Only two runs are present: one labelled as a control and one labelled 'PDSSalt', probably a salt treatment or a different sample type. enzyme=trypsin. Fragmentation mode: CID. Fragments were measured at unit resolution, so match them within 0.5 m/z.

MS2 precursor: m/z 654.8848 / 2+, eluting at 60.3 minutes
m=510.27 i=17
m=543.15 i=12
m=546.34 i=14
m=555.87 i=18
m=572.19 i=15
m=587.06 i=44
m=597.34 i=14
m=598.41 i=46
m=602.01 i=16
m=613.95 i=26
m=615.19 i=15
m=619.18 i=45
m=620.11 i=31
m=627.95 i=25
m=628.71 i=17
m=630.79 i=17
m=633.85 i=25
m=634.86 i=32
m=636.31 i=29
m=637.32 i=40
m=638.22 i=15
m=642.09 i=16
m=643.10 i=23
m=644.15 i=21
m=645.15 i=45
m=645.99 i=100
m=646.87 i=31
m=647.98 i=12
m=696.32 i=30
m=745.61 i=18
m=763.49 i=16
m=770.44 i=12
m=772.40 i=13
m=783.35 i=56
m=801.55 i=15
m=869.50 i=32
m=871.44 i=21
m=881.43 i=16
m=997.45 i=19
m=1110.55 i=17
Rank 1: IPNITNLGLTPR 90%
Backbone bonds with an ion: 4 of 11
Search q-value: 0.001
Order not shown by the fragments: P2-I4, N6-L7, G8-R12
Explained peaks:
m=510.27 i=17 [?]
m=543.15 i=12 [y5]
m=546.34 i=14 [?]
m=555.87 i=18 [?]
m=572.19 i=15 [?]
m=587.06 i=44 [?]
m=597.34 i=14 [?]
m=598.41 i=46 [y11²⁺]
m=602.01 i=16 [?]
m=613.95 i=26 [?]
m=615.19 i=15 [?]
m=619.18 i=45 [?]
m=620.11 i=31 [?]
m=627.95 i=25 [?]
m=628.71 i=17 [?]
m=630.79 i=17 [?]
m=633.85 i=25 [?]
m=634.86 i=32 [?]
m=636.31 i=29 [b6-NH3]
m=637.32 i=40 [?]
m=638.22 i=15 [?]
m=642.09 i=16 [?]
m=643.10 i=23 [?]
m=644.15 i=21 [?]
m=645.15 i=45 [?]
m=645.99 i=100 [parent-H2O²⁺]
m=646.87 i=31 [?]
m=647.98 i=12 [?]
m=696.32 i=30 [?]
m=745.61 i=18 [?]
m=763.49 i=16 [?]
m=770.44 i=12 [y7]
m=772.40 i=13 [?]
m=783.35 i=56 [?]
m=801.55 i=15 [?]
m=869.50 i=32 [?]
m=871.44 i=21 [y8]
m=881.43 i=16 [?]
m=997.45 i=19 [?]
m=1110.55 i=17 [?]